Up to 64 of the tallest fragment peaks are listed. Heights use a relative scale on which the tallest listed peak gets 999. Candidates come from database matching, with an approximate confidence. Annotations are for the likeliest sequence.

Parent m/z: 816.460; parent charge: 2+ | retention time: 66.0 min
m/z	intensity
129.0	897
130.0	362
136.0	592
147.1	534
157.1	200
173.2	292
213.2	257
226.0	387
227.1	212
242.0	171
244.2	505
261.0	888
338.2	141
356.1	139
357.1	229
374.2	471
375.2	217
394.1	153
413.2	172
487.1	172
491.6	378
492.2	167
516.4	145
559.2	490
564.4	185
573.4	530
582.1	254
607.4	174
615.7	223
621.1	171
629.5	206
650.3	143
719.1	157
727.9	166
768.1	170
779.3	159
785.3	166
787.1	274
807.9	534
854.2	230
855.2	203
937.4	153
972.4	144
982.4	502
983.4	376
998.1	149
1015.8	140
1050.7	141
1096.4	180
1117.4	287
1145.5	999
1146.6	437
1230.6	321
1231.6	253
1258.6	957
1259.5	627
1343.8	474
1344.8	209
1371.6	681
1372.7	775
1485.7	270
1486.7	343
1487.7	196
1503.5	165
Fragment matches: 147.1 [y1], 261.0 [y2], 374.2 [y3], 487.1 [y4], 650.3 [y5], 582.1 [y9^2+], 242.0 [b3], 854.2 [b8], 982.4 [b9], 1145.5 [b10], 573.4 [b10^2+], 1258.6 [b11], 1371.6 [b12], 1485.7 [b13], 129.0 [y1-H2O], 356.1 [y3-H2O], 357.1 [y3-NH3], 136.0 [imm Y], 983.4 [b9 isotope], 1146.6 [b10 isotope], 1259.5 [b11 isotope]
Proposed peptide: IGALDREVQYLLNK (very high)
Modifications: none | Chemical formula: C73H122N20O22 | Cleavages seen: 8 of 13 | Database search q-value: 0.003

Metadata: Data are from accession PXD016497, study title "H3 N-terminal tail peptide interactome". The sample originates from Xenopus laevis. The sample was digested using trypsin. Setup: Orbitrap Fusion, HCD. MS2 resolution: low (0.5 m/z tolerance).